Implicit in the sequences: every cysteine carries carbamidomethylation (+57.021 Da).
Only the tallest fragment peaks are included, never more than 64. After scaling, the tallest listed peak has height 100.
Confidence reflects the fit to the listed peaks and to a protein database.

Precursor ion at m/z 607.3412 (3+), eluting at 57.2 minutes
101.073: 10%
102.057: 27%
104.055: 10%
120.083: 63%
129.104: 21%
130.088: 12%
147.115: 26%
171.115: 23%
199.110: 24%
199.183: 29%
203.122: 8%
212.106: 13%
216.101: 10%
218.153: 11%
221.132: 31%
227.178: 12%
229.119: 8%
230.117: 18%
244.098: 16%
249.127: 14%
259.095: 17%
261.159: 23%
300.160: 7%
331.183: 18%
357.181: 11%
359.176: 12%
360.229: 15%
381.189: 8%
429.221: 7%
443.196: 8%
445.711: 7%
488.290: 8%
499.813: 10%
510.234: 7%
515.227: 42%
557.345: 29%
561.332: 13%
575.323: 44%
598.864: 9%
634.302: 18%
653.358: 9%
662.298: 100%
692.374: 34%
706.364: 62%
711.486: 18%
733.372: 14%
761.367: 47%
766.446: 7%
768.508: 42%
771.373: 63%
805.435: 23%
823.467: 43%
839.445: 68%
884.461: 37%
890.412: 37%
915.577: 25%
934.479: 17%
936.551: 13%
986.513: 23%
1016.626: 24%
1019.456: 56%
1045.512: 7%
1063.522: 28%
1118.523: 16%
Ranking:
- RVEEAGEILGLTEYLK [90%]
Chemical formula: C81H134N20O27 | Calculated monoisotopic mass: 1818.9727 Da | Precursor mass error: +15.9 ppm | Explained intensity: 25% | Bonds covered: 6 of 15 | From protein: Sn-glycerol-3-phosphate ABC transporter ATP-binding protein UgpC (ugpC, A0AAW9JZV2) | Order not shown by the fragments: R1-E7, T12-L15
Identified fragments: 102.057 (imm. E) | 120.083 (b2-NH3^2) | 129.104 (y1-H2O) | 130.088 (y1-NH3) | 147.115 (y1) | 249.127 (b4-NH3^2) | 575.323 (b11-H2O^2) | 653.358 (y5) | 766.446 (y6) | 771.373 (b7) | 823.467 (y7) | 884.461 (b8) | 936.551 (y8)
Further peaks fit a co-eluting peptide: TPTFGPIGLIAK (2+), giving 199.110 (b2) | 218.153 (y2) | 300.160 (b3) | 711.486 (y7) | 768.508 (y8) | 915.577 (y9) | 1016.626 (y10)

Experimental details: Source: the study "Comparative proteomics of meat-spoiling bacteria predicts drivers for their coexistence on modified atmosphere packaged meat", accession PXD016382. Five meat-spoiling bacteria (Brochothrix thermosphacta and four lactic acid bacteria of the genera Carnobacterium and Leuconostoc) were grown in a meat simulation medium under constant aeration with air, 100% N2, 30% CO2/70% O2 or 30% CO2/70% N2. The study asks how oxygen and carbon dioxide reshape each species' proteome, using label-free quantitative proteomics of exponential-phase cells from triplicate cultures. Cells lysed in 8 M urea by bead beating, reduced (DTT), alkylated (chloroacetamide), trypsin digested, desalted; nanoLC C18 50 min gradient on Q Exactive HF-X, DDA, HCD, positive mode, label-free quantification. The sample: material: bacterial cells; medium: meat simulation medium; time: exponential growth phase. Enzymatic digestion was performed using trypsin. Which instrument and fragmentation? Q Exactive HF-X and HCD.